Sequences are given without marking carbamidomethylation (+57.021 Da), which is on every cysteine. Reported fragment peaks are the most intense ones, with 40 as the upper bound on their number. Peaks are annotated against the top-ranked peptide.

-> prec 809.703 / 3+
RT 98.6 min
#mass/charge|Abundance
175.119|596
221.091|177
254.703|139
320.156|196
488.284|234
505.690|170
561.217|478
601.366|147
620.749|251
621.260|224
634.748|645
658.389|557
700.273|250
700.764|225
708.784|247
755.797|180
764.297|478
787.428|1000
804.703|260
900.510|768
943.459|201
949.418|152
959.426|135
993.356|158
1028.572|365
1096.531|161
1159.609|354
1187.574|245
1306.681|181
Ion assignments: y_1 (175.119), y_4 (488.284), y_5 (601.366), y_6 (658.389), y_7 (787.428), y_8 (900.510), y_9 (1028.572), y_10 (1159.609), y_11 (1306.681), b_9 (993.356), b_10^2+ (561.217), b_11^2+ (634.748), b_12^2+ (700.273), b_13^2+ (764.297)
Peptide candidates:
1. DNDDATHSHQFMQIEGLVVDR | near certain
Modified residues: none
Chemical formula: C101H155N31O37S
From protein: Phenylalanine--tRNA ligase alpha subunit (pheS, A0ABN3ZGE0)
Residues: 200-220
Species: Bacillus atrophaeus
Measured neutral mass: 2426.087 Da
Stretches of unproven order: D1-H9, V18-D20

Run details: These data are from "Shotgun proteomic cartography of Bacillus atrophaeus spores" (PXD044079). The origin of the sample is Bacillus atrophaeus ATCC 9372. The peptides result from digestion with trypsin. For these measurements the instrument was Q Exactive HF.